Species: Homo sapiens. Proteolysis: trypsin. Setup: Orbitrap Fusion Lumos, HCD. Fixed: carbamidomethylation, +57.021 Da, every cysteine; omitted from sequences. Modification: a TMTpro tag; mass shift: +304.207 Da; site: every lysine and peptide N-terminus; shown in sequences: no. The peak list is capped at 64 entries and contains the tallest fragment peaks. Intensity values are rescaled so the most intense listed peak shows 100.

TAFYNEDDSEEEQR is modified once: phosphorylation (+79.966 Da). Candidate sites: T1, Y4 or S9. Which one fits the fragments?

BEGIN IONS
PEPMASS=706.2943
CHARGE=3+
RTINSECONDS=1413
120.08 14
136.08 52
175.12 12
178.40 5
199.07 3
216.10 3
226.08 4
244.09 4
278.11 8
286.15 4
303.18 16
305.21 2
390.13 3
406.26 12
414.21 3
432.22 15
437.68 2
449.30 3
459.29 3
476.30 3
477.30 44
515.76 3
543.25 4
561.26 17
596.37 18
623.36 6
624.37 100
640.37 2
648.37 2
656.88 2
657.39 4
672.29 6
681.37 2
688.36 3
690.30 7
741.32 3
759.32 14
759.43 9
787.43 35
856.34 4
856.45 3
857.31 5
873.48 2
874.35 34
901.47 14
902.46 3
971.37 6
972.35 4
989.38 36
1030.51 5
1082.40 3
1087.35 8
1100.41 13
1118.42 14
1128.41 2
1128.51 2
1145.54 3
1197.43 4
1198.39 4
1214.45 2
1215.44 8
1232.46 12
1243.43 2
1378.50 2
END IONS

The site is S9: TAFYNEDDS[Phospho]EEEQR. b4 at 787.43, b5 at 901.47 and y8 at 1087.35 can be explained by S9 but not by Y4. The signal assigned to b2 at 477.30, b3 at 624.37 and b4 at 787.43 is compatible with S9 and not with T1.

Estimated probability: 99%
Peaks accounted for:
120.08	Imm-F
136.08	Imm-Y
175.12	y1
216.10	int. NE-CO
226.08	int. NE-H2O
244.09	int. NE
278.11	int. YN
286.15	y2-NH3
303.18	y2
305.21	tag ion
406.26	b1
414.21	y3-H2O
432.22	y3
437.68	y7-H3PO4++
449.30	a2
459.29	b2-H2O
477.30	b2
543.25	y4-H2O
561.26	y4
596.37	a3
624.37	b3
672.29	y5-H2O
690.30	y5
759.32	y6-H3PO4
759.43	a4
787.43	b4
857.31	y6
873.48	a5
874.35	y7-H3PO4
901.47	b5
989.38	y8-H3PO4
1030.51	b6
1087.35	y8
1118.42	y9-H3PO4
1128.51	b7-NH3
1145.54	b7
1198.39	y9-H2O
1232.46	y10-H3PO4